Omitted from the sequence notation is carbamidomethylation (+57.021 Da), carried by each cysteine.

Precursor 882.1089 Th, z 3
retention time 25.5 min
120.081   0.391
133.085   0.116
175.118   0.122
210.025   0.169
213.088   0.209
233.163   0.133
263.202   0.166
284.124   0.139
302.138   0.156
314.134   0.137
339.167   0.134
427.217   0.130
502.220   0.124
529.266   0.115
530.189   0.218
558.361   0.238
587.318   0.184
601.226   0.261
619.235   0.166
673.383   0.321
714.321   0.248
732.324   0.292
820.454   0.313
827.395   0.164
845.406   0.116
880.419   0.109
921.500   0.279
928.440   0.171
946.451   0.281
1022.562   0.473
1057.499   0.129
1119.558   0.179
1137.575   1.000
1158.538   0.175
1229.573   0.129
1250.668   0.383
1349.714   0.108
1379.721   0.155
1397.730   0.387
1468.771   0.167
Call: ETAMDAILTETAFIDTTFDANLLK
P(correct): 99%
Also possible: none
Modified residues: none; Molecular formula: C117H186N26O41S; Theoretical neutral mass: 2643.2990 Da; Bonds covered: 14 of 23; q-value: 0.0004; Precursor neutral mass: 2643.305 Da; Order not fixed by the main ion series: E1-A3, M4-A6, E10-T11, A20-K24
Peaks accounted for:
120.081   0.391 [imm. F]
133.085   0.116 [?]
175.118   0.122 [?]
210.025   0.169 [?]
213.088   0.209 [b2-H2O]
233.163   0.133 [?]
263.202   0.166 [?]
284.124   0.139 [b3-H2O]
302.138   0.156 [b3]
314.134   0.137 [?]
339.167   0.134 [?]
427.217   0.130 [?]
502.220   0.124 [?]
529.266   0.115 [?]
530.189   0.218 [b5-H2O]
558.361   0.238 [y5]
587.318   0.184 [?]
601.226   0.261 [b6-H2O]
619.235   0.166 [b6]
673.383   0.321 [y6]
714.321   0.248 [b7-H2O]
732.324   0.292 [b7]
820.454   0.313 [y7]
827.395   0.164 [b8-H2O]
845.406   0.116 [b8]
880.419   0.109 [?]
921.500   0.279 [y8]
928.440   0.171 [b9-H2O]
946.451   0.281 [b9]
1022.562   0.473 [y9]
1057.499   0.129 [b10-H2O]
1119.558   0.179 [y10-H2O]
1137.575   1.000 [y10]
1158.538   0.175 [b11-H2O]
1229.573   0.129 [b12-H2O]
1250.668   0.383 [y11]
1349.714   0.108 [?]
1379.721   0.155 [y12-H2O]
1397.730   0.387 [y12]
1468.771   0.167 [y13]

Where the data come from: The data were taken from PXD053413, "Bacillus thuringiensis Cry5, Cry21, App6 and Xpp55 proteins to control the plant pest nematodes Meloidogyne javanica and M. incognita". The sample derives from Bacillus thuringiensis. For digestion, trypsin was used. The measurements were made on TripleTOF 6600.